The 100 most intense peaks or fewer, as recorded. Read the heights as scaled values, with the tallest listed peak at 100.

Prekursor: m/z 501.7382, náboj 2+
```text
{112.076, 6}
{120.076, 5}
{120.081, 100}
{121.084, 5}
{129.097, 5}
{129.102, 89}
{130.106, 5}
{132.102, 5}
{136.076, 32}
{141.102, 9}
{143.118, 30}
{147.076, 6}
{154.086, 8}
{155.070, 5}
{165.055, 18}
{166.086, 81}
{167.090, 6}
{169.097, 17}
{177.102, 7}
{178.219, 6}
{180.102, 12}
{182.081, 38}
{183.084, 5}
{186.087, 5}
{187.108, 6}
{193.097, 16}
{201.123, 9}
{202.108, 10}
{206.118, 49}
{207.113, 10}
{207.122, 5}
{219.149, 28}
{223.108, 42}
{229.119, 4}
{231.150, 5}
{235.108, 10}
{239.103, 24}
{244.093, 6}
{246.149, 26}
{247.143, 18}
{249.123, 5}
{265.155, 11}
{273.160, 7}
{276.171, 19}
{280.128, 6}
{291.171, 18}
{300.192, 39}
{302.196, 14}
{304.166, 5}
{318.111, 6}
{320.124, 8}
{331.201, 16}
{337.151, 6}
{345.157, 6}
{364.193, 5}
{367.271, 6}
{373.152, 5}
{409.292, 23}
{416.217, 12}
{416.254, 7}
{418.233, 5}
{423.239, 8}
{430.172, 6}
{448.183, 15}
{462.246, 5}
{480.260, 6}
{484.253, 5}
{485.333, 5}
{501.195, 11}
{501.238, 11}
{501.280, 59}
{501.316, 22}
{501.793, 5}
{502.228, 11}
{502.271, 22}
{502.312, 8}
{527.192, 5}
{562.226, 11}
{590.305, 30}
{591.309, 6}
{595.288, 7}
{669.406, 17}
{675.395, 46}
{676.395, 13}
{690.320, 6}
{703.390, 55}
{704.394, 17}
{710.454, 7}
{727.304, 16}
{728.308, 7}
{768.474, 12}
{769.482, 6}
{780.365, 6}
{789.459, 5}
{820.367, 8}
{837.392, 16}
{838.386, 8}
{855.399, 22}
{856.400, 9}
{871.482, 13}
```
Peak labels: 120.08: immonium F | 121.08: immonium F+i | 166.09: y1 | 167.09: y1+i | 223.11: y2 | 276.17: b2 | 280.13: y3 | 320.12: internal-FGD | 423.24: b3 | 448.18: internal-FGDQ | 462.25: b4-H2O | 480.26: b4 | 562.23: y6-H2O | 595.29: b5 | 727.30: y7 | 728.31: y7+i | 780.37: b7 | 820.37: b8-NH3 | 837.39: b8 | 855.40: y8 | 856.40: y8+i
Candidate peptides: {"FKFGDQGGF": "confident"}
Chemical formula: C48H63N11O13 | Calculated monoisotopic mass: 1001.4607 Da | Precursor mass error: +1.2 ppm | Matched intensity: 26% | Cleavages seen: 8 of 8 | From protein: Nuclear pore complex protein Nup153 (NUP153, P49790) | Residues: 924-932 | Protein's organism: Homo sapiens | Observed mass: 1001.462 Da | Residues whose order the peaks leave open: none

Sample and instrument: The biological material was derived from Homo sapiens. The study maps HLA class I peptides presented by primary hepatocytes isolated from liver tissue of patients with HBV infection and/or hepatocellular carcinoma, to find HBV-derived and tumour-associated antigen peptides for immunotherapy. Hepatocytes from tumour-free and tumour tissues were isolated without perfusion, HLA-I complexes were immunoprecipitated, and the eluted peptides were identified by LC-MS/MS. Sample conditions: extract: HLA-I bound peptides (immunoprecipitation). The analysis was done without digesting the sample with a protease. Peptides were fragmented with HCD and the spectra were recorded on Orbitrap Fusion Lumos.